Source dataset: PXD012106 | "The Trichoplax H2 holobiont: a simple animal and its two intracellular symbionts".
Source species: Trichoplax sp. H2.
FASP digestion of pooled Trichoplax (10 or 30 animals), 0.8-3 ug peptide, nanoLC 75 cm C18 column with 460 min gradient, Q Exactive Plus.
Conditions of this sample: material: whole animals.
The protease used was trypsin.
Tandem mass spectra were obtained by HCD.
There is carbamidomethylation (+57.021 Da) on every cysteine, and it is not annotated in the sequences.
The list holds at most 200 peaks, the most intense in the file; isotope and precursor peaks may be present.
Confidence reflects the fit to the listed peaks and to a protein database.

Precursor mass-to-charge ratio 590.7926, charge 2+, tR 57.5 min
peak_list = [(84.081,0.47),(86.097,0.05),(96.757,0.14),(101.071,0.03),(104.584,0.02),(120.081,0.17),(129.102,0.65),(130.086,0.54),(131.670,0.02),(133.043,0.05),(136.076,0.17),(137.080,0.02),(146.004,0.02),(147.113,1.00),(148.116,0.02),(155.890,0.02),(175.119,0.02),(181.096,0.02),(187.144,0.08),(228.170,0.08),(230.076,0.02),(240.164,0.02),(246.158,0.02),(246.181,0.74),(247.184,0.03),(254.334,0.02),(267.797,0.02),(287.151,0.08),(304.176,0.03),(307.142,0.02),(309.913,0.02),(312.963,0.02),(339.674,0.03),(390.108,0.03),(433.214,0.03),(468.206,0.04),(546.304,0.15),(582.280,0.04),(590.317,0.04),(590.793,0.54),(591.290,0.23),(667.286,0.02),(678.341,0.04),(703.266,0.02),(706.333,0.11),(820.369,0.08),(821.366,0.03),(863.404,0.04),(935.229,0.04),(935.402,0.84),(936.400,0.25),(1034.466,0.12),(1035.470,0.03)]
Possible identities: {"FREICNDVK": 0.99}
Modified residues: only the fixed ones | Molecular formula: C50H81N15O16S | Calculated mass: 1179.5706 Da | Mass error: +0.0 ppm | Share of listed intensity explained: 87% | Bond coverage: 7 of 8 | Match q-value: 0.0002 | Source protein: glycine hydroxymethyltransferase (TRIADDRAFT_53932, B3RMF1) | Observed mass: 1179.571 Da
Assigned peaks:
K-NH3 immonium 84.08
L/I immonium 86.10
F immonium 120.08
y1-H2O 129.10
y1-NH3 130.09
C(cam) immonium 133.04
y1 147.11
y1 13C 148.12
y2-H2O 228.17
int(ND) 230.08
y2 246.18
y2 13C 247.18
b2-NH3 287.15
b2 304.18
int(CND) 390.11
b3 433.21
b7++ 468.21
b4 546.30
precursor-NH3++ 582.28
precursor++ 590.79
precursor++ 13C 591.29
a5 678.34
b5 706.33
b6 820.37
b6 13C 821.37
b7 935.40
b7 13C 936.40
b8 1034.47
b8 13C 1035.47